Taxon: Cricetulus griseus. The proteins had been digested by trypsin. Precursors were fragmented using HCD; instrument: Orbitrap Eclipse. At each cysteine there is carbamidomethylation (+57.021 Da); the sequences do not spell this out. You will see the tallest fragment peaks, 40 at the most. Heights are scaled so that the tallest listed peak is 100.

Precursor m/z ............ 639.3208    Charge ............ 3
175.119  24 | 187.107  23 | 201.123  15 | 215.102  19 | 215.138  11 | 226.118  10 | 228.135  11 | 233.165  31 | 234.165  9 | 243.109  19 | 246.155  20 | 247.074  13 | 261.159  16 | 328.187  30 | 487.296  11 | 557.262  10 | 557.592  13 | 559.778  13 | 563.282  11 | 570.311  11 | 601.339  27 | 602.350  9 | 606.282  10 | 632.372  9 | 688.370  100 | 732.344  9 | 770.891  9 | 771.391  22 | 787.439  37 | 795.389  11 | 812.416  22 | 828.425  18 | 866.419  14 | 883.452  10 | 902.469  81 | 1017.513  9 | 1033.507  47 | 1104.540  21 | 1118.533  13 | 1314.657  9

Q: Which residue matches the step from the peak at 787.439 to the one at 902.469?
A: Delta = 115.030; match: aspartate (D) (residue mass 115.027).

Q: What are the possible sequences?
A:
* VDILENQAMDVSNQLAR	99%

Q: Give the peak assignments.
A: y1+ = 175.119; a2+ = 187.107; b2+ = 215.102; NQ internal = 243.109; y2+ = 246.155; MD internal = 247.074; b3+ = 328.187; y4+ = 487.296; b5+ = 570.311; y5+ = 601.339; y6+ = 688.370; y7+ = 787.439; b7-NH3+ = 795.389; b7+ = 812.416; b8-NH3+ = 866.419; b8+ = 883.452; y8+ = 902.469; y9+ = 1033.507; y10+ = 1104.540

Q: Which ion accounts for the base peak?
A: The signal at m/z 688.370 is annotated y6+: the last 6 residues (SNQLAR), charge 1+.

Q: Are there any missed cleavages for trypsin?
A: No site was missed.